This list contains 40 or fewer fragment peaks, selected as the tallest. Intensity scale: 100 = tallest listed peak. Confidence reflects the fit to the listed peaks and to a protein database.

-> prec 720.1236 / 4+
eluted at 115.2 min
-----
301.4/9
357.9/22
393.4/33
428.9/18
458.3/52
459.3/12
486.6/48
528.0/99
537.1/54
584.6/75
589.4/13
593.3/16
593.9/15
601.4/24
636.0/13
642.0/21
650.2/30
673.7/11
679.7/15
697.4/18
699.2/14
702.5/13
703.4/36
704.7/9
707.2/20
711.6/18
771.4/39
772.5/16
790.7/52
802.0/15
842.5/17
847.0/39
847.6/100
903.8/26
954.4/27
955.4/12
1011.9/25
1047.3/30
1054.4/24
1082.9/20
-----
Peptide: (tmt)-FSHLAADTIINGGATSHLAPTDPADR, probability 0.99
Error: +1.2 ppm; Bond coverage: 13 of 25; Source protein: Huntingtin-interacting protein 1-related protein (HIP1R, O75146); Position in protein: 695-720; Residues the ladder does not order: F1-H3, G12-H17, P20-D22, P23-R26
Matched peaks:
-----
301.4/9 (b3(2+))
357.9/22 (b4(2+))
393.4/33 (b5(2+))
428.9/18 (b6(2+))
458.3/52 (y4)
459.3/12 (y4 isotope)
486.6/48 (b7(2+))
528.0/99 (unknown)
537.1/54 (b8(2+))
584.6/75 (unknown)
589.4/13 (unknown)
593.3/16 (b9(2+))
593.9/15 (unknown)
601.4/24 (b3)
636.0/13 (unknown)
642.0/21 (b17(3+))
650.2/30 (b10(2+))
673.7/11 (unknown)
679.7/15 (b18(3+))
697.4/18 (unknown)
699.2/14 (unknown)
702.5/13 (unknown)
703.4/36 (b19(3+))
704.7/9 (unknown)
707.2/20 (b11(2+))
711.6/18 (unknown)
771.4/39 (y7)
772.5/16 (y7 isotope)
790.7/52 (y16(2+))
802.0/15 (unknown)
842.5/17 (y8)
847.0/39 (y17(2+))
847.6/100 (unknown)
903.8/26 (y18(2+))
954.4/27 (y19(2+))
955.4/12 (unknown)
1011.9/25 (y20(2+))
1047.3/30 (y21(2+))
1054.4/24 (b19(2+))
1082.9/20 (y22(2+))
-----

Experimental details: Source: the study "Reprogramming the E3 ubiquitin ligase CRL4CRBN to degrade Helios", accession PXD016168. The material is from Homo sapiens. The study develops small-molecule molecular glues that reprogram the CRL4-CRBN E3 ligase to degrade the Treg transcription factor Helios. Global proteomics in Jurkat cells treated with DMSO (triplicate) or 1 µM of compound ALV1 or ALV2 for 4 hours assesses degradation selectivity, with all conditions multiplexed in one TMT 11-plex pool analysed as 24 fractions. Conditions of this sample: run type: fraction series; strain: Jurkat; material: cells; health: T-cell acute lymphoblastic leukemia cell line; time: 4 hours; tmt channels: vehicle (DMSO) x3, ALV1 1 µM, ALV2 1 µM; fraction: 17. Enzyme: trypsin. These are CID spectra acquired on Orbitrap Fusion Lumos. Fragment m/z values are accurate only to about 0.5.